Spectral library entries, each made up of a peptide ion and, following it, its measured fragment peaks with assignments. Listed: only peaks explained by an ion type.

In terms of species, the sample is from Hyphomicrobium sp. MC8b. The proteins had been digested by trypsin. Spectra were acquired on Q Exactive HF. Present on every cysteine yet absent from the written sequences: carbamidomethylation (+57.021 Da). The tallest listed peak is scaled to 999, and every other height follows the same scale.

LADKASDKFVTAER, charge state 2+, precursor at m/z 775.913
(157.134,182) <a2>
(175.119,362) <y1>
(185.128,239) <b2>
(244.130,384) <DK internal>
(300.156,135) <b3>
(315.165,68) <ADK internal>
(375.195,56) <y3>
(386.203,46) <ADKA internal>
(402.199,46) <DKAS internal>
(428.249,58) <b4>
(459.223,39) <y4-NH3>
(471.290,44) <a5>
(476.249,214) <y4>
(481.278,180) <b5-H2O>
(499.287,210) <b5>
(575.318,166) <y5>
(626.339,270) <y11++>
(683.849,135) <y12++>
(684.352,136) <y12++ 13C>
(719.372,131) <y13++>
(722.383,456) <y6>
(766.906,62) <precursor-H2O++>
(767.395,49) <precursor-NH3++>
(850.479,559) <y7>
(965.511,268) <y8>
(1034.516,55) <y9-H2O>
(1035.519,65) <y9-NH3>
(1052.537,999) <y9>
(1123.574,911) <y10>
(1366.691,156) <y12>
Confidence in the match: very strong

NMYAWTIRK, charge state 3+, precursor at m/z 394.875
(84.081,75) <Imm-K-NH3>
(86.097,325) <Imm-L/I>
(87.056,211) <a1>
(104.053,259) <Imm-M>
(112.087,51) <Imm-R-NH3>
(136.076,999) <Imm-Y>
(147.112,63) <y1>
(159.091,466) <Imm-W>
(218.096,127) <a2>
(229.064,46) <b2-NH3>
(303.214,137) <y2>
(343.701,55) <y5-NH3++>
(371.240,53) <TIR internal>
(416.299,223) <y3>
(499.332,44) <y4-H2O>
(517.346,683) <y4>
(703.428,291) <y5>
(774.462,153) <y6>
Confidence in the match: very strong

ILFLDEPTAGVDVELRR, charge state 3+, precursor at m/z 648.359
(175.118,650) <y1>
(199.180,999) <a2>
(201.123,153) <LD-CO internal>
(227.175,590) <b2>
(228.135,61) <AGV internal>
(229.117,85) <LD internal>
(233.165,506) <LF-CO internal>
(245.076,145) <DE internal>
(261.159,233) <LF internal>
(336.712,56) <y5++>
(358.158,61) <LDE internal>
(374.241,76) <b3>
(376.185,184) <FLD internal>
(444.303,146) <y3>
(541.259,86) <PTAGVD internal>
(598.324,146) <y11-NH3++>
(606.838,997) <y11++>
(655.391,64) <y5-NH3>
(662.358,324) <y12-H2O++>
(671.358,555) <y12++>
(672.421,325) <y5>
(728.869,312) <y13++>
(770.413,73) <y6-NH3>
(785.418,282) <y14++>
(787.432,81) <y6>
(858.954,399) <y15++>
(915.492,66) <y16++>
(926.503,164) <y8-NH3>
(997.537,92) <y9-NH3>
(1039.534,59) <b10-H2O>
(1195.639,90) <y11-NH3>
(1212.662,58) <y11>
Confidence in the match: very strong

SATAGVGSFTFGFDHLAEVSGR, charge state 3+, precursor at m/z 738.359
(155.081,117) <AT-H2O internal>
(157.097,62) <GV internal>
(158.092,65) <y1-NH3>
(159.077,350) <b2>
(173.091,310) <AT internal>
(175.119,139) <y1>
(205.098,38) <FG internal>
(207.114,107) <SF-CO internal>
(212.104,123) <TAG-H2O internal>
(214.119,145) <GVG internal>
(221.128,236) <FT-CO internal>
(230.114,239) <TAG internal>
(231.113,151) <FT-H2O internal>
(232.140,54) <y2>
(235.108,69) <SF internal>
(242.113,705) <b3-H2O>
(249.123,191) <FT internal>
(253.091,40) <DH internal>
(260.124,323) <b3>
(274.118,204) <GSF-H2O internal>
(285.155,122) <AGVG internal>
(292.131,55) <GSF internal>
(302.146,111) <y3-NH3>
(306.145,69) <TFG internal>
(313.151,156) <b4-H2O>
(319.173,273) <y3>
(370.171,237) <b5-H2O>
(388.182,55) <b5>
(393.177,64) <GSFT internal>
(418.242,426) <y4>
(434.736,57) <y8++>
(469.240,41) <b6-H2O>
(547.284,260) <y5>
(594.290,238) <y11++>
(618.321,798) <y6>
(667.823,185) <y12++>
(709.344,38) <y13-H2O++>
(718.346,209) <y13++>
(731.403,510) <y7>
(835.408,49) <y15++>
(854.903,63) <y16-H2O++>
(863.916,162) <y16++>
(868.463,963) <y8>
(983.491,412) <y9>
(1130.550,251) <y10>
(1187.579,999) <y11>
(1334.645,540) <y12>
(1435.696,311) <y13>
Confidence in the match: very strong